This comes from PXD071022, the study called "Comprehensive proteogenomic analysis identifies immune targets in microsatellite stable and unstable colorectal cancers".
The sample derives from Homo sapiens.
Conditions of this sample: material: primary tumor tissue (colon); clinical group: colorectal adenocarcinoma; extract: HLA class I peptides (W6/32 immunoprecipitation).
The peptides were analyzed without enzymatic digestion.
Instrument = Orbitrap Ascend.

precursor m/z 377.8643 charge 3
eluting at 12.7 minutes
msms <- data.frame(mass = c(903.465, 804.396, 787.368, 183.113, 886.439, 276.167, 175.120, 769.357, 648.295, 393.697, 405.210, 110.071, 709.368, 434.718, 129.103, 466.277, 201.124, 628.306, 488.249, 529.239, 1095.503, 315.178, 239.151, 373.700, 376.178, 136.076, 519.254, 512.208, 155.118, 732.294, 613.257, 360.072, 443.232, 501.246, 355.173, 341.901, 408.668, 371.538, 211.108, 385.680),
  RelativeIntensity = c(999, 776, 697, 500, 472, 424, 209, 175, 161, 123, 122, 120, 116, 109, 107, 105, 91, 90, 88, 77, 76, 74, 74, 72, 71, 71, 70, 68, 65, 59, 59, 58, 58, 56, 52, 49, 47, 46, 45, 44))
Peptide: EVVRENETR (prob. 0.99)
Modifications: none; Error: +2.7 ppm; Matched intensity: 68%; Bonds covered: 7 of 8; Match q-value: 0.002; From protein: Interferon-induced GTP-binding protein Mx2 (MX2, P20592); Neutral mass: 1130.571 Da
Ion assignments:
y1: 175.120
y2: 276.167
y3: 405.210
y4: 519.254
y5: 648.295
y6: 804.396
y7: 903.465
y4-H2O: 501.246
y6-NH3: 787.368
y6-H2O++: 393.697
y7-NH3: 886.439
y7-H2O++: 443.232
b2-H2O: 211.108
b4-H2O: 466.277
b6-H2O: 709.368
a2: 201.124
internal-RENE: 529.239